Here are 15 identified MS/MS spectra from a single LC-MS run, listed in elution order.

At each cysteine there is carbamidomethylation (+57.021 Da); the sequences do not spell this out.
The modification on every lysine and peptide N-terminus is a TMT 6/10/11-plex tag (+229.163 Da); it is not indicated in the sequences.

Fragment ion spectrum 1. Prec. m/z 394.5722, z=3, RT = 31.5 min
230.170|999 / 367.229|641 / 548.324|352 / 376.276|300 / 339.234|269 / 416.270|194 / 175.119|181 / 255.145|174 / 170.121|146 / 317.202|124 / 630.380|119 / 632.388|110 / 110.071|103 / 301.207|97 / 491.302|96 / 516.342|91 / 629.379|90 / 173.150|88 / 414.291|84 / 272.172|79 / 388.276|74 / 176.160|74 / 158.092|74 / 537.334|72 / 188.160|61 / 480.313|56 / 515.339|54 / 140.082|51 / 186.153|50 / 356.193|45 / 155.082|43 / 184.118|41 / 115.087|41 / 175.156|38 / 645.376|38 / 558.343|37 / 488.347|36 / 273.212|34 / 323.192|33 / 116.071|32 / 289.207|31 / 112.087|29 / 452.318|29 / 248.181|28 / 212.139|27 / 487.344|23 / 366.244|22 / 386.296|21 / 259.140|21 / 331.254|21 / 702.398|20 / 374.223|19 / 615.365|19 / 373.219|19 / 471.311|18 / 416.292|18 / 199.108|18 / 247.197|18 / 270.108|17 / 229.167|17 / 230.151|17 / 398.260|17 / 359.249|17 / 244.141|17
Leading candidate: HIGPGDK, confident
Mods: only the fixed ones; Formula: C47[13C]8H90N12[15N]2O14; Bonds covered: 6 of 6
Marked peaks:
immonium H: 110.071
b1++: 184.118
tag ion: 230.170
internal-PGD: 270.108
y4++: 323.192
a1: 339.234
y1-NH3: 359.249
b1: 367.229
y1: 376.276
a2: 452.318
b2: 480.313
y2: 491.302
b3: 537.334
y3: 548.324
y4: 645.376
y5: 702.398

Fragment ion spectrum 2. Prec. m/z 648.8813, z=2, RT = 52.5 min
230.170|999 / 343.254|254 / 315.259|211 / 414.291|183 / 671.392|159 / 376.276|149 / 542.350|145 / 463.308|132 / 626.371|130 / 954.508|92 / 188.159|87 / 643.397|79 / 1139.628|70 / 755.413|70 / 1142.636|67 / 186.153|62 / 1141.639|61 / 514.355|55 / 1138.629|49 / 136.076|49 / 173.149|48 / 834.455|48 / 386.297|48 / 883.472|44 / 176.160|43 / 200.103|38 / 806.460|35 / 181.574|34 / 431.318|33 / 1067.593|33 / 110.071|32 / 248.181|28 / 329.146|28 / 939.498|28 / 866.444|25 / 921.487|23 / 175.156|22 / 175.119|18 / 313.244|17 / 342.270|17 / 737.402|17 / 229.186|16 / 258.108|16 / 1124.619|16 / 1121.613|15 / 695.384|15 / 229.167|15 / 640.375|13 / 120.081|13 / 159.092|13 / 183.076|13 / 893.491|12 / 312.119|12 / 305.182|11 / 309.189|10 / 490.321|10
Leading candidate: LAQEYSK, confident
Mods: only the fixed ones; Formula: C53[13C]8H99N11[15N]2O17; Bonds covered: 6 of 6
Marked peaks:
immonium Y: 136.076
internal-AQ: 200.103
tag ion: 230.170
internal-QE: 258.108
a1: 315.259
internal-AQE: 329.146
b1: 343.254
y1: 376.276
a2: 386.297
b2: 414.291
y2: 463.308
a3: 514.355
b3: 542.350
y3: 626.371
precursor-NH3++: 640.375
a4: 643.397
b4: 671.392
y4-H2O: 737.402
y4: 755.413
a5: 806.460
b5: 834.455
y5-NH3: 866.444
y5: 883.472
a6: 893.491
b6: 921.487
y6: 954.508

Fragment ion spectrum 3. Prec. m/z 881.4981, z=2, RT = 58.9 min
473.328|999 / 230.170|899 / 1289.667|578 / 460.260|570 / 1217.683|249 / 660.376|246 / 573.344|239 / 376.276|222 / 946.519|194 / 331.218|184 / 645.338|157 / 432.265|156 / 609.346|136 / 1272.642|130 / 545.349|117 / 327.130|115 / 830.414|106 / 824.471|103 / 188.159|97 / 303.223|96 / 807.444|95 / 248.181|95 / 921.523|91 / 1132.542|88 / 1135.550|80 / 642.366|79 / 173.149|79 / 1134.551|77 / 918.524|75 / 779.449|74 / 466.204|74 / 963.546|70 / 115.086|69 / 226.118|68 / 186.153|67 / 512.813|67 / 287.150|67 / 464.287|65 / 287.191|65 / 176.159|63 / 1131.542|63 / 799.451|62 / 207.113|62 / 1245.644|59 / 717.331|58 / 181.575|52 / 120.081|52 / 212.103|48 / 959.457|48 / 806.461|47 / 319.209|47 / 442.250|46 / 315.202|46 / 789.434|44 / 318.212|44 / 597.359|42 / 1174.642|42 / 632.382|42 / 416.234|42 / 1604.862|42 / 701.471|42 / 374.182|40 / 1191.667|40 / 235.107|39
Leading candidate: TEISFRPNDPK, confident
Mods: only the fixed ones; Formula: C73[13C]8H130N18[15N]2O23; Bonds covered: 9 of 10
Marked peaks:
immonium F: 120.081
internal-SF-CO: 207.113
internal-PN: 212.103
tag ion: 230.170
internal-SF: 235.107
a1: 303.223
internal-PND: 327.130
b1: 331.218
y1: 376.276
a2: 432.265
b2-H2O: 442.250
b2: 460.260
y2: 473.328
a3: 545.349
b3: 573.344
a4: 632.382
b4-H2O: 642.366
b9++: 645.338
b4: 660.376
a5: 779.449
b5-H2O: 789.434
y5: 799.451
b5: 807.444
b6-NH3: 946.519
b6: 963.546
b8: 1174.642
b9-NH3: 1272.642
b9: 1289.667

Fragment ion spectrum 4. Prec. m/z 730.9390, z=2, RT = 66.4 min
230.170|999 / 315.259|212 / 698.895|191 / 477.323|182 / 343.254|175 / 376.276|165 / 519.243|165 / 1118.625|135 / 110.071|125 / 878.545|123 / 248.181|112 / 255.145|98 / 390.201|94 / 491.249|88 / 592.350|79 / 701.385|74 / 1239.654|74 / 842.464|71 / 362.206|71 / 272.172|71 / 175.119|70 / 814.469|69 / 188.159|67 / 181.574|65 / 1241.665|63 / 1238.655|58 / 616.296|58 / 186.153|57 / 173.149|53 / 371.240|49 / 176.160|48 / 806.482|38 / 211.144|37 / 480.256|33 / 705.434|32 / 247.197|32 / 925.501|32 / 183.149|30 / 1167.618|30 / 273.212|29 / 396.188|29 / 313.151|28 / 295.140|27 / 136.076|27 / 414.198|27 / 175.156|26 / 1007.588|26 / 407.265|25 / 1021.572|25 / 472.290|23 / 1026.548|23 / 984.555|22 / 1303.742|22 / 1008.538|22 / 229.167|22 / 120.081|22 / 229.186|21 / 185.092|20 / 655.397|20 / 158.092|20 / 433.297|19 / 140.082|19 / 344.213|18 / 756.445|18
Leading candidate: LPSQTIDTK, confident
Mods: only the fixed ones; Formula: C59[13C]8H115N13[15N]2O20; Bonds covered: 7 of 8
Marked peaks:
tag ion: 230.170
internal-PSQ-H2O: 295.140
internal-PSQ: 313.151
a1: 315.259
b1: 343.254
y4-H2O++: 344.213
y1: 376.276
internal-PSQT: 414.198
y2: 477.323
y3: 592.350
b4: 655.397
y4: 705.434
b5: 756.445
y5: 806.482
b7: 984.555
y7: 1021.572
y8: 1118.625

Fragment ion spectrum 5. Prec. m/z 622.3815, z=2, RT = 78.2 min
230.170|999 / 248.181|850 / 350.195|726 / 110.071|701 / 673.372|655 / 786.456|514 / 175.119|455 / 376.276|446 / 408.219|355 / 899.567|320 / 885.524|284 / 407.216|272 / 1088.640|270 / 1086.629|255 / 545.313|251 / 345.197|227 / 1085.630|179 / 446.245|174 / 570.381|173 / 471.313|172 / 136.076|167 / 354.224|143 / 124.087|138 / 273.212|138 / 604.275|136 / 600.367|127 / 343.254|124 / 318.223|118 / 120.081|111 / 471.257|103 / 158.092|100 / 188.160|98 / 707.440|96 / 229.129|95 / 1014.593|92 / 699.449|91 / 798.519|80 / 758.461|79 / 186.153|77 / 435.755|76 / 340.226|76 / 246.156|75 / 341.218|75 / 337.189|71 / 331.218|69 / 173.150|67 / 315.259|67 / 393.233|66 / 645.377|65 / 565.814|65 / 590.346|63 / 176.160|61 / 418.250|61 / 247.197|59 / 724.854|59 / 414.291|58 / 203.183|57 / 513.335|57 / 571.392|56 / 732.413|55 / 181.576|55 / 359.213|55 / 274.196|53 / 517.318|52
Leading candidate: DTVQLVIAR, confident
Mods: only the fixed ones; Formula: C52[13C]4H99N14[15N]O16; Bonds covered: 8 of 8
Marked peaks:
y1-NH3: 158.092
y1: 175.119
y2-NH3: 229.129
tag ion: 230.170
y2: 246.156
internal-VQL: 341.218
b1: 345.197
a2: 418.250
b2: 446.245
a3: 517.318
b3: 545.313
y5: 571.392
a4: 645.377
b4: 673.372
y6: 699.449
a5: 758.461
b5: 786.456
y7: 798.519
b6: 885.524
y8: 899.567

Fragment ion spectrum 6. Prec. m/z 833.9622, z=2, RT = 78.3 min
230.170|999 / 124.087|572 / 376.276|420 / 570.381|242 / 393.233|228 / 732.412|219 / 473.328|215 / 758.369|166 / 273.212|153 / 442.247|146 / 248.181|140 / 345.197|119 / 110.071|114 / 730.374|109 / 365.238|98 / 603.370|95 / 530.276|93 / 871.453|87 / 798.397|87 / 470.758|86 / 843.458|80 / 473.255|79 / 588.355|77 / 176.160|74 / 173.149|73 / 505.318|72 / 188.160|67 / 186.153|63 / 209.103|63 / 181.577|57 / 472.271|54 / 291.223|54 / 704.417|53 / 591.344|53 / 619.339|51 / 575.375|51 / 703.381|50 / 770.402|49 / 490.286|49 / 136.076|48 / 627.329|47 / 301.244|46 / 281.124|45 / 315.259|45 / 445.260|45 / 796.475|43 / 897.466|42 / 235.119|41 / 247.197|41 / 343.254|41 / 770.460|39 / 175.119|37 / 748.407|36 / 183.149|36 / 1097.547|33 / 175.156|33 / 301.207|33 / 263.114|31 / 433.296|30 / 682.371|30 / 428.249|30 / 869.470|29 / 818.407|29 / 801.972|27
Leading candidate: DQGPMLPEPPK, confident
Mods: only the fixed ones; Formula: C69[13C]8H125N15[15N]2O21S; Bonds covered: 9 of 10
Marked peaks:
tag ion: 230.170
b1: 345.197
y1: 376.276
a2: 445.260
b2: 473.255
y2: 473.328
b3: 530.276
y3: 570.381
b4: 627.329
a5: 730.374
b5: 758.369
y5: 796.475
a6: 843.458
b6: 871.453
b8: 1097.547

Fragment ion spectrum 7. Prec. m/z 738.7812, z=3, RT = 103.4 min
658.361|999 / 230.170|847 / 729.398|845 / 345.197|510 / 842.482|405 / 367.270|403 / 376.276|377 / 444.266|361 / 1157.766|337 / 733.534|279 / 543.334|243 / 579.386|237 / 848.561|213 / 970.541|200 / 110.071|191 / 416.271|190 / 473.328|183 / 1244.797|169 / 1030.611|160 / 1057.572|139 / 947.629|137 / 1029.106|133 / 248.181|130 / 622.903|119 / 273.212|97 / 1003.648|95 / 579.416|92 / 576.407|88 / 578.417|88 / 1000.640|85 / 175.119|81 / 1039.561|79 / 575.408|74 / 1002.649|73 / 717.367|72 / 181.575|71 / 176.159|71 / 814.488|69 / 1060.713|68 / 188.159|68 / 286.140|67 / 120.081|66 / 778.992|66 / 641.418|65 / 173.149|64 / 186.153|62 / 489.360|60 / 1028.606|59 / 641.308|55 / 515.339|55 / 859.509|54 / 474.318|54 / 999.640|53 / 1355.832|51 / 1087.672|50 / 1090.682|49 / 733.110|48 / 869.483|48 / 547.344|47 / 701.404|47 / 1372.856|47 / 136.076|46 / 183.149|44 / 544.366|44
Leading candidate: DVVDALQSPLVDKK, confident
Mods: only the fixed ones; Formula: C91[13C]12H175N20[15N]3O29; Bonds covered: 13 of 13
Marked peaks:
tag ion: 230.170
internal-VDA: 286.140
b1: 345.197
y2++: 367.270
y1: 376.276
a2: 416.271
b2: 444.266
y4++: 474.318
a3: 515.339
b3: 543.334
y6++: 579.386
y7++: 622.903
b4: 658.361
a5: 701.404
b5: 729.398
precursor-NH3+++: 733.110
y2: 733.534
y10++: 778.992
a6: 814.488
b6: 842.482
y3: 848.561
y4: 947.629
b7: 970.541
b8-H2O: 1039.561
b8: 1057.572
y5: 1060.713
y6: 1157.766
y7: 1244.797
y8-NH3: 1355.832
y8: 1372.856

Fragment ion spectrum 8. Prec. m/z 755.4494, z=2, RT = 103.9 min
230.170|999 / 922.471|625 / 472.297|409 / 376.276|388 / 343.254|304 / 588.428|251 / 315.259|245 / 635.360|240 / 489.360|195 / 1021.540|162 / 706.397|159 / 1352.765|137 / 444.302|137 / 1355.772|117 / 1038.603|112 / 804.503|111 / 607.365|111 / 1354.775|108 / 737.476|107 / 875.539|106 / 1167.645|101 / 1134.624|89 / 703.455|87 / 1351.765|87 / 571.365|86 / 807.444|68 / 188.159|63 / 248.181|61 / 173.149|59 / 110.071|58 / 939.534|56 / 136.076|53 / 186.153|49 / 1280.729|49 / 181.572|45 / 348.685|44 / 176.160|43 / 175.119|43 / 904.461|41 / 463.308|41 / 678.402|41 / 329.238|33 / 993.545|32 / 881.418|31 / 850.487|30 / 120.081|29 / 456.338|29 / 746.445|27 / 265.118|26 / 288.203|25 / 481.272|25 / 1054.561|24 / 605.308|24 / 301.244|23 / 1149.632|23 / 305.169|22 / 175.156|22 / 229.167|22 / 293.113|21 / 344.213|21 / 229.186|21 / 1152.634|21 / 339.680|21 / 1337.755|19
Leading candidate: LEYATDVLK, confident
Mods: only the fixed ones; Formula: C64[13C]8H118N12[15N]2O20; Bonds covered: 8 of 8
Marked peaks:
immonium Y: 136.076
tag ion: 230.170
internal-EY-CO: 265.118
internal-EY: 293.113
a1: 315.259
b1: 343.254
y1: 376.276
a2: 444.302
b2: 472.297
y2: 489.360
y3: 588.428
a3: 607.365
b3: 635.360
a4: 678.402
y4: 703.455
b4: 706.397
precursor-H2O++: 746.445
y5: 804.503
b5: 807.444
y6: 875.539
b6-H2O: 904.461
b6: 922.471
a7: 993.545
b7: 1021.540
y7: 1038.603
b8: 1134.624
y8-H2O: 1149.632
y8: 1167.645

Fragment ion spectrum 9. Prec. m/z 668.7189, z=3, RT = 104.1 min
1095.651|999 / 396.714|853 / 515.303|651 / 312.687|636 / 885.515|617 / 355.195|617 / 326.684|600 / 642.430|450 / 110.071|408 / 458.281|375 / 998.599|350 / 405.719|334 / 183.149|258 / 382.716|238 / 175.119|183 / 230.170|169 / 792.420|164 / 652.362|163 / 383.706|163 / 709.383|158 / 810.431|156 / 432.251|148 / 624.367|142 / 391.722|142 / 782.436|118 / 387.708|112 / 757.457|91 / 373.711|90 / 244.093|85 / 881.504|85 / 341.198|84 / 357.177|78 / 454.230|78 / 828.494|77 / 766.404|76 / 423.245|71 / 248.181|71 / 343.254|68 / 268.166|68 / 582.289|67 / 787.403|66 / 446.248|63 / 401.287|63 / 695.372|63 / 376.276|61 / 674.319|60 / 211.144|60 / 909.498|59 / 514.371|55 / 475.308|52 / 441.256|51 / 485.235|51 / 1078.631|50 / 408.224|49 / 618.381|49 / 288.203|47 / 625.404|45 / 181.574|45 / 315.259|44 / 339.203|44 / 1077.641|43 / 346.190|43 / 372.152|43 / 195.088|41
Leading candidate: LDGHGTVPLGADQILLR, confident
Mods: only the fixed ones; Formula: C86[13C]4H151N24[15N]O26; Bonds covered: 16 of 16
Marked peaks:
immonium H: 110.071
y1: 175.119
internal-PL-CO: 183.149
internal-GH: 195.088
internal-PL: 211.144
tag ion: 230.170
internal-DQ: 244.093
internal-PLG: 268.166
y2: 288.203
a1: 315.259
b4++: 326.684
internal-PLGA: 339.203
b1: 343.254
b5-H2O++: 346.190
b5++: 355.195
internal-DQI: 357.177
internal-GADQ: 372.152
b6-H2O++: 396.714
y3: 401.287
b6++: 405.719
b7-H2O++: 446.248
internal-PLGAD: 454.230
b2: 458.281
y4: 514.371
b3: 515.303
internal-PLGADQ: 582.289
a4: 624.367
y5-NH3: 625.404
y5: 642.430
b4: 652.362
b5: 709.383
y6: 757.457
a6: 782.436
b6-H2O: 792.420
b6: 810.431
y7: 828.494
a7: 881.504
y8: 885.515
b7: 909.498
y9: 998.599
y10-H2O: 1077.641
y10-NH3: 1078.631
y10: 1095.651

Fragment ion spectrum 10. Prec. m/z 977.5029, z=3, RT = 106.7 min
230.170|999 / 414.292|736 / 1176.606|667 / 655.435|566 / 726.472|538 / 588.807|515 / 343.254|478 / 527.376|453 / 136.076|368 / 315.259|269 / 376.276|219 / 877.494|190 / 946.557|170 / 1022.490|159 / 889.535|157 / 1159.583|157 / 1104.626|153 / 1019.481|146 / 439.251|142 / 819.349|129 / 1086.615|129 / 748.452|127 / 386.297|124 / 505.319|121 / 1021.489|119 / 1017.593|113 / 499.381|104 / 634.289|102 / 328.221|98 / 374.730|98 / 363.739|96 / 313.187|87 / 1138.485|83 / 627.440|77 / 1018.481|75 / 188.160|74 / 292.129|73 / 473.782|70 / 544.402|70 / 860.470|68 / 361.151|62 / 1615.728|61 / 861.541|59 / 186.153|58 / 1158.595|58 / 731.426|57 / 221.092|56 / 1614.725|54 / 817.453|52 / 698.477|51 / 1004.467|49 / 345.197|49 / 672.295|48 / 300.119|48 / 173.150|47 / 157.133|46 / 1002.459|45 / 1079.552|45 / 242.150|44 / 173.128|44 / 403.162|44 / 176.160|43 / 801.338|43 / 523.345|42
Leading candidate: LAIQAYGASIVYCDPSDESREK, confident
Mods: only the fixed ones; Formula: C122[13C]8H206N30[15N]2O42S; Bonds covered: 16 of 21
Marked peaks:
immonium Y: 136.076
internal-YG: 221.092
tag ion: 230.170
internal-IQ: 242.150
internal-AYG: 292.129
internal-DPS: 300.119
internal-AIQ: 313.187
a1: 315.259
b1: 343.254
y4++: 374.730
y1: 376.276
a2: 386.297
b2: 414.292
y5++: 439.251
a3: 499.381
y2: 505.319
b3: 527.376
y8++: 588.807
a4: 627.440
b4: 655.435
internal-PSDESR: 672.295
a5: 698.477
b5: 726.472
y4-NH3: 731.426
y4: 748.452
y5-NH3: 860.470
a6: 861.541
y5: 877.494
b6: 889.535
b7: 946.557
b8: 1017.593
y16++: 1021.489
y7: 1079.552
b9-H2O: 1086.615
b9: 1104.626
y8-H2O: 1158.595
y8-NH3: 1159.583
y8: 1176.606
y11: 1614.725
y11 iso1: 1615.728

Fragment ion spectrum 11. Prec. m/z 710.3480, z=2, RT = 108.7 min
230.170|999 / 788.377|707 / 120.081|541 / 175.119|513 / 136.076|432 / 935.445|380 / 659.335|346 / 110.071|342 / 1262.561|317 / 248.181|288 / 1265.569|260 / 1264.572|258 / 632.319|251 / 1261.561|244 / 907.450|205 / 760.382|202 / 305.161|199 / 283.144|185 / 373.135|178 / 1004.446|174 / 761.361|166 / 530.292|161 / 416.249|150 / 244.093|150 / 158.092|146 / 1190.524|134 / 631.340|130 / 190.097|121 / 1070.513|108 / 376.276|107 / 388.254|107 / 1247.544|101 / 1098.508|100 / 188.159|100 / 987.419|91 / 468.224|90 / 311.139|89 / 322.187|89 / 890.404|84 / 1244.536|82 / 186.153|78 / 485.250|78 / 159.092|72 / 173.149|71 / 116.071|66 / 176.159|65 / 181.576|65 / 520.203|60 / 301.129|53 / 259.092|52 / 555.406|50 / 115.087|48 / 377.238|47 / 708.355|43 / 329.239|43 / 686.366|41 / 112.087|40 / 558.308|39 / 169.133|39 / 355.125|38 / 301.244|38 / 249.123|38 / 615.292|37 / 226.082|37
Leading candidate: WNEEFYFR, confident
Mods: only the fixed ones; Formula: C66[13C]4H91N14[15N]O17; Bonds covered: 7 of 7
Marked peaks:
immonium R-NH3: 112.087
immonium F: 120.081
immonium Y: 136.076
y1-NH3: 158.092
immonium W: 159.092
y1: 175.119
internal-NE-H2O: 226.082
tag ion: 230.170
internal-NE: 244.093
internal-EE: 259.092
internal-FY-CO: 283.144
y2-NH3: 305.161
internal-FY: 311.139
y2: 322.187
internal-NEE-H2O: 355.125
internal-NEE: 373.135
a1: 388.254
b1: 416.249
y3-NH3: 468.224
y3: 485.250
internal-NEEF: 520.203
b2: 530.292
y4-NH3: 615.292
a3: 631.340
y4: 632.319
b3: 659.335
a4: 760.382
y5: 761.361
b4: 788.377
y6: 890.404
a5: 907.450
b5: 935.445
y7-NH3: 987.419
y7: 1004.446
a6: 1070.513
b6: 1098.508

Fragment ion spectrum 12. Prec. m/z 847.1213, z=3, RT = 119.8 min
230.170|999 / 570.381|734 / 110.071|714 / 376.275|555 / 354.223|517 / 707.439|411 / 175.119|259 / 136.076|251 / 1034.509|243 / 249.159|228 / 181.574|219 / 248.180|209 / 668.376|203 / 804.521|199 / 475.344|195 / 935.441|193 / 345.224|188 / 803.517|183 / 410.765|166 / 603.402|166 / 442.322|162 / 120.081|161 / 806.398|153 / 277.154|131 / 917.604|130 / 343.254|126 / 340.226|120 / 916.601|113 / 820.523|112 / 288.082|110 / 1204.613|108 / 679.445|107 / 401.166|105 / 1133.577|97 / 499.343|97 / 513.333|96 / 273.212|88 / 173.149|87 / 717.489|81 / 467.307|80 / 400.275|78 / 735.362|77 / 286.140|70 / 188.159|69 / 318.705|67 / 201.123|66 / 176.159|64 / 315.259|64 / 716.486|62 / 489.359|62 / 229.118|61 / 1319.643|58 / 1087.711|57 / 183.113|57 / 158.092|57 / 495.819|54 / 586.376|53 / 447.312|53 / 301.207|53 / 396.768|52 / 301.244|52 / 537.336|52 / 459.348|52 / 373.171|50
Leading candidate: LVQHILGTEDAVVEATSSDAVR, confident
Mods: only the fixed ones; Formula: C106[13C]4H184N29[15N]O38; Bonds covered: 16 of 21
Marked peaks:
immonium H: 110.071
y1-NH3: 158.092
y1: 175.119
internal-VE-CO: 201.123
internal-VE: 229.118
tag ion: 230.170
internal-DAV: 286.140
a1: 315.259
b1: 343.254
y3: 345.224
b4++: 354.223
internal-SDAV: 373.171
b5++: 410.765
b2: 442.322
b6++: 467.307
b7++: 495.819
b8-H2O++: 537.336
b3: 570.381
b10++: 668.376
a4: 679.445
b4: 707.439
y7: 735.362
y8: 806.398
b5: 820.523
y9: 935.441
y10: 1034.509
y11: 1133.577
y12: 1204.613
y13: 1319.643

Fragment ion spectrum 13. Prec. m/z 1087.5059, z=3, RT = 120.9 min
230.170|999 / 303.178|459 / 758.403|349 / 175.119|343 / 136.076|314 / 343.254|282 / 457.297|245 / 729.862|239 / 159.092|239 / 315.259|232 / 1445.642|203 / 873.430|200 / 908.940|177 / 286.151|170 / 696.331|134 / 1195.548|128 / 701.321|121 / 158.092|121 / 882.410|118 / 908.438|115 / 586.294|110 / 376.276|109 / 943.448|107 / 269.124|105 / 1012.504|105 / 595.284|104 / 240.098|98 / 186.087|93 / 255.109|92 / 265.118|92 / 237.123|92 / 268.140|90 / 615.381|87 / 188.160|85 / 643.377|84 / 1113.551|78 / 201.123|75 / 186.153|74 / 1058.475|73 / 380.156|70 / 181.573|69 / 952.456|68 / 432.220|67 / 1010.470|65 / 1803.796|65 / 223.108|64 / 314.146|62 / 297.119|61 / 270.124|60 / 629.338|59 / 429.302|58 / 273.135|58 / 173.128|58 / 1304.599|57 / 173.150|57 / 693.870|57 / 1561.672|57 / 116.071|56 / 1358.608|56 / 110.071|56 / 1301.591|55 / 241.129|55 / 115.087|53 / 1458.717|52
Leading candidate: LNWDDRTVNDLEDSYGQQWTYEQR, confident
Mods: only the fixed ones; Formula: C139[13C]4H207N38[15N]O49; Bonds covered: 16 of 23
Marked peaks:
immonium Y: 136.076
y1-NH3: 158.092
immonium W: 159.092
internal-TV-CO: 173.128
y1: 175.119
internal-GQ: 186.087
internal-TV: 201.123
tag ion: 230.170
internal-TY-CO: 237.123
internal-TY: 265.118
y2-NH3: 286.151
y2: 303.178
internal-GQQ: 314.146
a1: 315.259
b1: 343.254
a2: 429.302
y3: 432.220
b2: 457.297
y4: 595.284
a3: 615.381
b3: 643.377
y5: 696.331
b10++: 729.862
b4: 758.403
b5: 873.430
y6: 882.410
b13++: 908.438
b13++ iso1: 908.940
b14-NH3++: 943.448
y7: 1010.470
b6-NH3: 1012.504
b7-NH3: 1113.551
y9: 1195.548
y10: 1358.608
y11: 1445.642
b10: 1458.717

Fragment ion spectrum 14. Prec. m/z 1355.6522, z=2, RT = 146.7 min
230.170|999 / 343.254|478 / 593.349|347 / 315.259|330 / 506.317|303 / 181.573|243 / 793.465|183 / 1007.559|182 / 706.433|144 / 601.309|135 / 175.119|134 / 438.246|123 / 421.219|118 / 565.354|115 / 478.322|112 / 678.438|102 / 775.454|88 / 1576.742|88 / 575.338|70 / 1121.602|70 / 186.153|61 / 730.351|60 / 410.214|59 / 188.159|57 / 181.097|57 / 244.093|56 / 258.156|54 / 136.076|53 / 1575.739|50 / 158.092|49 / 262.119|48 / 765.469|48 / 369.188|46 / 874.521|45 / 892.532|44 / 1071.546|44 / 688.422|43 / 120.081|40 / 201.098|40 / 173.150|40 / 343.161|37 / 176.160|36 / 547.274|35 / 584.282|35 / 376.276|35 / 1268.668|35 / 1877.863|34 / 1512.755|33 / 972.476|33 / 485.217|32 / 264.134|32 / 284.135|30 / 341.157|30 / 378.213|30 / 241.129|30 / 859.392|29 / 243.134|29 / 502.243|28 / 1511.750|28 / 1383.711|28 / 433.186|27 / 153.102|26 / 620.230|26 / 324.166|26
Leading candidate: LYSLSVDNFNEVLEEYPM[+15.9949]M[+15.9949]R, confident
Mods: oxidation on M18 and oxidation on M19; Formula: C117[13C]4H185N26[15N]O39S2; Bonds covered: 11 of 19
Marked peaks:
immonium F: 120.081
immonium Y: 136.076
y1-NH3: 158.092
y1: 175.119
tag ion: 230.170
internal-LE: 243.134
internal-NE: 244.093
y2-CH4SO: 258.156
internal-NF: 262.119
a1: 315.259
internal-NEV: 343.161
b1: 343.254
a2: 478.322
y4-CH4SO: 502.243
b2: 506.317
a3: 565.354
b3-H2O: 575.338
b3: 593.349
a4: 678.438
b4-H2O: 688.422
b4: 706.433
a5: 765.469
b5-H2O: 775.454
b5: 793.465
b6-H2O: 874.521
b6: 892.532
b7: 1007.559
b8: 1121.602
b9: 1268.668
b11: 1511.750
b11 iso1: 1512.755

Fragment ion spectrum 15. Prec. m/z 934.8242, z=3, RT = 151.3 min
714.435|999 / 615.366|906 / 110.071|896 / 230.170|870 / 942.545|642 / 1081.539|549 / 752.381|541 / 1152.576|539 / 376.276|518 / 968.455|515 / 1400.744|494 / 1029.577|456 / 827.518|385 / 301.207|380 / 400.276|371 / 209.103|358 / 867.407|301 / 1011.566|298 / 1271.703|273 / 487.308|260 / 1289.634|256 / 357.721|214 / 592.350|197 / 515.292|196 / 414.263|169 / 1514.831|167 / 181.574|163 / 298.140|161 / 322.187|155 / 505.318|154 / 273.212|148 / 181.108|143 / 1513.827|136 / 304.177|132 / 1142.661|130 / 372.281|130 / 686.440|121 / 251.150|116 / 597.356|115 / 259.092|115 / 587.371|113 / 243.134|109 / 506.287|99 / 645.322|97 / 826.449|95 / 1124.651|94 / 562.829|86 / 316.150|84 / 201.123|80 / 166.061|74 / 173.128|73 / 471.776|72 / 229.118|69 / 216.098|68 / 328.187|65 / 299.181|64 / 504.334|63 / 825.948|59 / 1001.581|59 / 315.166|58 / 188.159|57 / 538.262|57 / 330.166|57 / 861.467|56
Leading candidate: AVSQVLDSLEEIHALTDCSEK, confident
Mods: only the fixed ones; Formula: C114[13C]8H202N28[15N]2O42S; Bonds covered: 20 of 20
Marked peaks:
immonium H: 110.071
internal-SL-CO: 173.128
internal-HA-CO: 181.108
internal-SL: 201.123
internal-HA: 209.103
internal-SQ: 216.098
internal-LD: 229.118
tag ion: 230.170
internal-LE: 243.134
internal-IH: 251.150
internal-EE: 259.092
a1: 273.212
internal-LDS-H2O: 298.140
b1: 301.207
internal-VSQ: 315.166
internal-LDS: 316.150
internal-IHA: 322.187
internal-VLD: 328.187
internal-SLE: 330.166
a2: 372.281
y1: 376.276
b2: 400.276
b3: 487.308
y2: 505.318
a4: 587.371
y3: 592.350
b4-H2O: 597.356
b4: 615.366
y9++: 645.322
a5: 686.440
b5: 714.435
y4: 752.381
b13++: 825.948
b13++ iso1: 826.449
b6: 827.518
b14++: 861.467
y5: 867.407
b7: 942.545
y6: 968.455
a8: 1001.581
b8-H2O: 1011.566
b8: 1029.577
y7: 1081.539
b9-H2O: 1124.651
b9: 1142.661
y8: 1152.576
b10: 1271.703
y9: 1289.634
b11: 1400.744
b12: 1513.827
b12 iso1: 1514.831

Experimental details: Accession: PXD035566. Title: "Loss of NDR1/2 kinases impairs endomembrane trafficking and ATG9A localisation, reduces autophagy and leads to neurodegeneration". Biological source: Mus musculus. Recorded for this sample: strain: C57BL/6J background; material: hippocampus; time: postnatal day 20; extract: total proteome (phospho-enrichment flow-through), high-pH reversed-phase fraction; tmt mix: 5 control and 5 Ndr1/2 double knockout hippocampi; fraction: high-pH fraction 4. Digestion of the proteins employed trypsin. How were the spectra acquired? On Orbitrap Eclipse, using HCD.